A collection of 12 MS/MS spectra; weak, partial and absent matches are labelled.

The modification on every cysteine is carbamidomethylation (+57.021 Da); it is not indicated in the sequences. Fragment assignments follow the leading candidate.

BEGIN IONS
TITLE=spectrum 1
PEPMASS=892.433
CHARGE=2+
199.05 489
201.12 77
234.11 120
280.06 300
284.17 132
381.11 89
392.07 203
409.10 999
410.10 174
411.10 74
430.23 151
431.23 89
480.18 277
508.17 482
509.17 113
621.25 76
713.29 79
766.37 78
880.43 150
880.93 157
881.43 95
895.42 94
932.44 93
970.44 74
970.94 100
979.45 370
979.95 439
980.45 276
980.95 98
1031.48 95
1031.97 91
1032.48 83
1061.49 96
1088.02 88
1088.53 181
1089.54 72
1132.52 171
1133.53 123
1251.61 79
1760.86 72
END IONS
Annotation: no ion series assigned
Peptide: no confident match

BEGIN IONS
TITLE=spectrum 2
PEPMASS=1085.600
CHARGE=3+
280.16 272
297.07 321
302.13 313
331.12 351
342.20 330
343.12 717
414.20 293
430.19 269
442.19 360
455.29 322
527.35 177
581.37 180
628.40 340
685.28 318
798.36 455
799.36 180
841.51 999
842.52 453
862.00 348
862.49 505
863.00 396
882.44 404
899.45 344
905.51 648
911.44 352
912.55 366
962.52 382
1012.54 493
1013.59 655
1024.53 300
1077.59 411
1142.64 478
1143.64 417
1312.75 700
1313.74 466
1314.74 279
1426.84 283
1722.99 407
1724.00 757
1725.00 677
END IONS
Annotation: no ion series assigned
Peptide: no reliable match

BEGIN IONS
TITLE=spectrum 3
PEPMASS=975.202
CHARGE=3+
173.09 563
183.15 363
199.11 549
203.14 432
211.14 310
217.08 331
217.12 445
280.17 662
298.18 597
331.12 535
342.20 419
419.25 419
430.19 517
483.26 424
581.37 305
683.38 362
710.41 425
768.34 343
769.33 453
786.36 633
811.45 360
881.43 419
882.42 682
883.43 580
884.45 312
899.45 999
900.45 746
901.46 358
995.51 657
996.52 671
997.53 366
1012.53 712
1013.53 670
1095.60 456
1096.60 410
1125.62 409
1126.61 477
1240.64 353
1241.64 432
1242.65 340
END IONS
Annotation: no ion series assigned
Peptide: not identified

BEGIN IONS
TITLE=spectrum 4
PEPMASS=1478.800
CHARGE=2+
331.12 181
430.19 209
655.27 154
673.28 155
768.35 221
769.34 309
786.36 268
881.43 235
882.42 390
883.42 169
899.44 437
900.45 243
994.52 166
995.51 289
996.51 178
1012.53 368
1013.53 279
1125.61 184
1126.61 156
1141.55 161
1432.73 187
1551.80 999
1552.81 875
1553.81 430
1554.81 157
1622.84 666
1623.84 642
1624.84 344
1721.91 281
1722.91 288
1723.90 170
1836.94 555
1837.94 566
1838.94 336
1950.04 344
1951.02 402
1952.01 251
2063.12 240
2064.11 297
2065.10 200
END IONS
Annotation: no ion series assigned
Peptide: no reliable match

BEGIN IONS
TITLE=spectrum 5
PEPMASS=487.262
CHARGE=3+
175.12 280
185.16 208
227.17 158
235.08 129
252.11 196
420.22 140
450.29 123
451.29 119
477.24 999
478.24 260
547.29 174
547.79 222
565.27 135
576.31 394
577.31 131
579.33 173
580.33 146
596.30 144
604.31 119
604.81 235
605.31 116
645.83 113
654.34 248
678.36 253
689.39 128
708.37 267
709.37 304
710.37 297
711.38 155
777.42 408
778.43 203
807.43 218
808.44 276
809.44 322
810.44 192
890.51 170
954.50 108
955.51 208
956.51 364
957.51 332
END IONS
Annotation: no ion series assigned
Peptide: unknown

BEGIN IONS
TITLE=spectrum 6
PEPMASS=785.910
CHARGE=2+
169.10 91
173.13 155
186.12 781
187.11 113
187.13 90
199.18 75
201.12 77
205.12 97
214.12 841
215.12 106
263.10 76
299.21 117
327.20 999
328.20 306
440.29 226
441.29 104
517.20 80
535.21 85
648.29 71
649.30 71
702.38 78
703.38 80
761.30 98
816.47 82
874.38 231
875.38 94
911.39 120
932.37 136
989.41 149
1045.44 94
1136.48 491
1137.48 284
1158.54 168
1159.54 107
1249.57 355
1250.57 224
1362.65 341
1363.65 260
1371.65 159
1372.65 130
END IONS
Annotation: no ion series assigned
Peptide: no peptide assigned

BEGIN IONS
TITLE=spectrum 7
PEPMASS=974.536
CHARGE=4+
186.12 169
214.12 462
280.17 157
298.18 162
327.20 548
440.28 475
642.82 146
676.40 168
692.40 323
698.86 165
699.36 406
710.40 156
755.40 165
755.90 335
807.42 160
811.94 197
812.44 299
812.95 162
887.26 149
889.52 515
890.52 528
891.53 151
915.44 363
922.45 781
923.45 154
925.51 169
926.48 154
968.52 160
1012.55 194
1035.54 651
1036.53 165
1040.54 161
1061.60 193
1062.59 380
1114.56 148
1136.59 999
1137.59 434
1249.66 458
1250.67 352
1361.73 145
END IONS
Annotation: no ion series assigned
Peptide: no confident match

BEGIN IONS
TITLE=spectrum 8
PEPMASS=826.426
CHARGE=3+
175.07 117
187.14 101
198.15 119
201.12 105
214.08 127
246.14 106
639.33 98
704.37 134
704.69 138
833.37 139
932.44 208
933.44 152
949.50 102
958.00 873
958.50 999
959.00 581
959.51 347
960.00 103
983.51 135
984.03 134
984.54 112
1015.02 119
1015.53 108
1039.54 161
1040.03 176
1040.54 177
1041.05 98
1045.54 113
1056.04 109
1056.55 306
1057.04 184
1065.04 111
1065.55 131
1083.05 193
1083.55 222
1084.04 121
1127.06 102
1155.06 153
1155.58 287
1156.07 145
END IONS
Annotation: no ion series assigned
Peptide: unknown

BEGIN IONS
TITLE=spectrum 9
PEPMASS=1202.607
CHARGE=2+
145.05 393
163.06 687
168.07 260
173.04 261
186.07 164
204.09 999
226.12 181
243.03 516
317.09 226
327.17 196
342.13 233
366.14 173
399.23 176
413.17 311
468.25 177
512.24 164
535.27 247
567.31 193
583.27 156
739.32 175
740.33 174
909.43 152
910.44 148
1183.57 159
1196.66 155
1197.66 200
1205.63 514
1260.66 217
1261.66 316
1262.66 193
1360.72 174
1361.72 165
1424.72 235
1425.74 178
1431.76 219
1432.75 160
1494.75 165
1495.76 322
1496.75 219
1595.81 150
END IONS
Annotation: no ion series assigned
Peptide: unknown

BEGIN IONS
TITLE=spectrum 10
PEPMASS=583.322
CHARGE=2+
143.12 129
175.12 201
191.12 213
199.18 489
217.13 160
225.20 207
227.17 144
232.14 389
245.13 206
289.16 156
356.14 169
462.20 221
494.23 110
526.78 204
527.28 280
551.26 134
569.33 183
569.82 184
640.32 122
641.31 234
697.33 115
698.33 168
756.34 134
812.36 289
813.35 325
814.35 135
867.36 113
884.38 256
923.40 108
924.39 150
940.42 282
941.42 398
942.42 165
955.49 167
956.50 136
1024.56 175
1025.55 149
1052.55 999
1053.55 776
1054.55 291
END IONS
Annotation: no ion series assigned
Peptide: no peptide assigned

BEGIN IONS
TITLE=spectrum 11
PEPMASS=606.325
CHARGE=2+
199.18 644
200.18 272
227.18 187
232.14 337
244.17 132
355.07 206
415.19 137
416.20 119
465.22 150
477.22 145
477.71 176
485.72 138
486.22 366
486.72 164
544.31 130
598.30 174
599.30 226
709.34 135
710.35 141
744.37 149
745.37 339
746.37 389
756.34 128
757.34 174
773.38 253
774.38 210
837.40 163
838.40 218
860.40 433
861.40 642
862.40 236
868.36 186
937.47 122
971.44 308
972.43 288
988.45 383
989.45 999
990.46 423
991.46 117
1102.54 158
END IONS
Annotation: no ion series assigned
Peptide: unassigned

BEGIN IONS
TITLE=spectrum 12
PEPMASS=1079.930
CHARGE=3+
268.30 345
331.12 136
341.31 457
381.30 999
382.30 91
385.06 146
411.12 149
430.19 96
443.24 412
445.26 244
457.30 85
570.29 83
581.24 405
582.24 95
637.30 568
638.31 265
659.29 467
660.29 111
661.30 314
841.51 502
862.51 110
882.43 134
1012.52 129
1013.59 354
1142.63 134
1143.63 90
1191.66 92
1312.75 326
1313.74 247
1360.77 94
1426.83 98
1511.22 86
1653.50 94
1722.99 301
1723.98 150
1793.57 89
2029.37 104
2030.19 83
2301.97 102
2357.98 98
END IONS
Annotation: no ion series assigned
Peptide: no peptide assigned

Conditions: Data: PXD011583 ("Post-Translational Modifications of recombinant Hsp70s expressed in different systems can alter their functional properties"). SDS-PAGE gel sections (150–38 kDa) reduced with TCEP, alkylated with iodoacetamide, trypsin digested; C8 trap and C18AQ nano column, 90 min gradient; Q Exactive HCD data-dependent MS/MS with inclusion list of predicted PTM peptides. Spectra were acquired on Q Exactive. Fragments were measured at unit resolution, so match them within 0.5 m/z.